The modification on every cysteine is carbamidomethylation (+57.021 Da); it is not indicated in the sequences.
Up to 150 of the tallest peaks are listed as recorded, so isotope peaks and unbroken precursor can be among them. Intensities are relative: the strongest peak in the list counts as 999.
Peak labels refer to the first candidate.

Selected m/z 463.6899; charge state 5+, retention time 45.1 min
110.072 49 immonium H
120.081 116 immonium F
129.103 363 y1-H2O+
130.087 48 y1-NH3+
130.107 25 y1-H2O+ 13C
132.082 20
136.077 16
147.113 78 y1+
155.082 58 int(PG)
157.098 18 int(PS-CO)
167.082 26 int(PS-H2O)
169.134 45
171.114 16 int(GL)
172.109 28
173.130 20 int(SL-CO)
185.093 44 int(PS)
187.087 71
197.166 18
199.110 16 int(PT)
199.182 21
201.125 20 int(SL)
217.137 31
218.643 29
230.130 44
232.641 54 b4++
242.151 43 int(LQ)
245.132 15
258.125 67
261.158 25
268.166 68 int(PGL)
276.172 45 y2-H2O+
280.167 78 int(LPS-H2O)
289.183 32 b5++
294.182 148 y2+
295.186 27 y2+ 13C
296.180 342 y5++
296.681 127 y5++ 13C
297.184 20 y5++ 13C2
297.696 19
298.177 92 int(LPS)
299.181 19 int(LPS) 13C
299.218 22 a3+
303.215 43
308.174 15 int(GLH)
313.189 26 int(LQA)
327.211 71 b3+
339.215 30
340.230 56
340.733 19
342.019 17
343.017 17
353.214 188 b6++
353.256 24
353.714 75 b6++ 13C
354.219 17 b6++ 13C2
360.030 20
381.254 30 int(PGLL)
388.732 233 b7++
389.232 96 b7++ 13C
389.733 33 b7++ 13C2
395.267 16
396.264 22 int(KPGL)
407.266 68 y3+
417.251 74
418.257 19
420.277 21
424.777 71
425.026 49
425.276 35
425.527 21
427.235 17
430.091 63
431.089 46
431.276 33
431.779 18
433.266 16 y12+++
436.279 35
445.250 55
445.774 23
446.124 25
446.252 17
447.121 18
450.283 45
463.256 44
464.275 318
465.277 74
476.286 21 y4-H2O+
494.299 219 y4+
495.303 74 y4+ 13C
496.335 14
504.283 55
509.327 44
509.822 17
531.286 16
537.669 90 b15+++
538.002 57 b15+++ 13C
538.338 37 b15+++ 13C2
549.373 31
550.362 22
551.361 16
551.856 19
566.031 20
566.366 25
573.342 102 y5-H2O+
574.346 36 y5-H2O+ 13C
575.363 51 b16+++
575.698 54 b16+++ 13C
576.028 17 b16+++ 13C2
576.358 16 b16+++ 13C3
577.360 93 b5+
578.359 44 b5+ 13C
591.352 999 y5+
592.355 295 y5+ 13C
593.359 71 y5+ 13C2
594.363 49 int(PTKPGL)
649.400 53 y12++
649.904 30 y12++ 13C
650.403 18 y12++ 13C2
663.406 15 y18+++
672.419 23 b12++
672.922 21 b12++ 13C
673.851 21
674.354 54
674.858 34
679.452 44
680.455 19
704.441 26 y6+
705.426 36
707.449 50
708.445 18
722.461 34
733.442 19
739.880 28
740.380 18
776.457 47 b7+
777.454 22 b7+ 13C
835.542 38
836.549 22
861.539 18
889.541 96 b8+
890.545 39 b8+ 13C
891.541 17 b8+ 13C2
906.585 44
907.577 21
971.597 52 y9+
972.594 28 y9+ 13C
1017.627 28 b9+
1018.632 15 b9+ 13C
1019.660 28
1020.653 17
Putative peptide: RGLHLQALKPTKPGLLPSLFK (very strong)
Modified residues: none
Formula: C109H184N30O25
Calculated monoisotopic mass: 2313.4049 Da
Precursor error: +3.5 ppm
From protein: Protein Z-dependent protease inhibitor (SERPINA10, Q9UK55)
Location: 126-146
Taxon: Homo sapiens
Neutral mass: 2313.413 Da
Residues the ladder does not order: R1-L3, P10-K12, P13-L15

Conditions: The sample was obtained from Homo sapiens. Enzyme: trypsin. The technique used to fragment the peptides was HCD.